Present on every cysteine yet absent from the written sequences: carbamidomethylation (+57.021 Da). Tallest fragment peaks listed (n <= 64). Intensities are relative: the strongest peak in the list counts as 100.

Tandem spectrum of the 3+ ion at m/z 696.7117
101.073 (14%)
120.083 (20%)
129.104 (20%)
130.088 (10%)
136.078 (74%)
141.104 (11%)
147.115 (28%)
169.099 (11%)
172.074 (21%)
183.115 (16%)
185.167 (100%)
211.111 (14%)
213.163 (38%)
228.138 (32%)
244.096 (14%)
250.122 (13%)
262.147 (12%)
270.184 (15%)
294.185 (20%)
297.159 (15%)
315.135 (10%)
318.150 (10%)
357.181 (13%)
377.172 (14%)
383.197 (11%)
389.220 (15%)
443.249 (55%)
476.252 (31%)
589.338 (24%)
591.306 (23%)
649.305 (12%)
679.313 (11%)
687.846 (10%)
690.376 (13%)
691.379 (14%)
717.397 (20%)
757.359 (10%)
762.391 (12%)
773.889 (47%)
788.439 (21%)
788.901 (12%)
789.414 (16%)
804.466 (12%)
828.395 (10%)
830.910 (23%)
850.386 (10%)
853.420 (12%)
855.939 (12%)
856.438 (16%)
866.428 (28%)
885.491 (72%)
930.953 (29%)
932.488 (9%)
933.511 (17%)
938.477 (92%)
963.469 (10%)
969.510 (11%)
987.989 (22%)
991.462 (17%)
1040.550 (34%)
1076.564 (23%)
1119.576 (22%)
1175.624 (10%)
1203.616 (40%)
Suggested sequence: LVGLEGREDAYPAQLSGGQK [very likely, 90%]
Cleavages seen: 13 of 19; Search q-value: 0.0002; Species: Carnobacterium maltaromaticum; Residues the ladder does not order: L1-V2, G6-D9, G17-Q19
Peaks accounted for:
ion	m/z
a2	185.167
y18++	938.477
imm Y	136.078
y9	885.491
y9++	443.249
b11	1203.616
b2	213.163
b10	1040.550
y5	476.252
y1	147.115
y6	589.338
y8	788.439
y1-H2O	129.104
y7	717.397
internal-PAQ	297.159
y4	389.220
b3	270.184
imm Q	101.073
internal-GLEG	357.181
y16++	853.420
y15++	788.901
internal-PA	169.099
internal-PA-CO	141.104
b9	969.510
y1-NH3	130.088
a11	1175.624

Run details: Protease: trypsin. The peptide ions were fragmented by HCD; the mass spectrometer was Q Exactive HF-X.